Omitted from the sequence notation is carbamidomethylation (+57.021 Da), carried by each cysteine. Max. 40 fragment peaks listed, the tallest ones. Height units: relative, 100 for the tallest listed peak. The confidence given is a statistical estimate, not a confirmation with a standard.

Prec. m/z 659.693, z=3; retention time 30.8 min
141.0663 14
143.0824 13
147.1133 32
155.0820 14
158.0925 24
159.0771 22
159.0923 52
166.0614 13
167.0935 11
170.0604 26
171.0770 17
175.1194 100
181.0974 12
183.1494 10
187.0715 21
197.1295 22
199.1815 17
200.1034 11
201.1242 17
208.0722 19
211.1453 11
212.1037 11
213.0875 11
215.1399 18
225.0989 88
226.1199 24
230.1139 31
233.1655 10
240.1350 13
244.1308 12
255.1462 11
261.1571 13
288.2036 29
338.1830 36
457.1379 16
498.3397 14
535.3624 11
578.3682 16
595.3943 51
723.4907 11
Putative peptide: SHLLTQLCGDEKPPLIR
Conf.: highly likely
Calculated monoisotopic mass: 1976.0513 Da; Explained intensity: 52%; Protein match: Cubilin (CUBN, O60494); Protein positions: 1233-1249; Taxon: Homo sapiens
Annotated peaks:
141.0663 14 ?
143.0824 13 ?
147.1133 32 ?
155.0820 14 ?
158.0925 24 y(1)-NH3+
159.0771 22 ?
159.0923 52 ?
166.0614 13 ?
167.0935 11 ?
170.0604 26 ?
171.0770 17 ?
175.1194 100 y(1)+
181.0974 12 ?
183.1494 10 internal-PL-CO
187.0715 21 ?
197.1295 22 internal-LT-H2O
199.1815 17 ?
200.1034 11 ?
201.1242 17 ?
208.0722 19 ?
211.1453 11 internal-PL
212.1037 11 internal-TQ-H2O
213.0875 11 ?
215.1399 18 internal-LT
225.0989 88 b(2)+
226.1199 24 ?
230.1139 31 internal-TQ
233.1655 10 ?
240.1350 13 ?
244.1308 12 ?
255.1462 11 ?
261.1571 13 ?
288.2036 29 y(2)+
338.1830 36 b(3)+
457.1379 16 ?
498.3397 14 y(4)+
535.3624 11 ?
578.3682 16 y(5)-NH3+
595.3943 51 y(5)+
723.4907 11 y(6)+

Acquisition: Source species: Homo sapiens. Sample details: material: urinary exosomes. MS2 fragmentation method: HCD.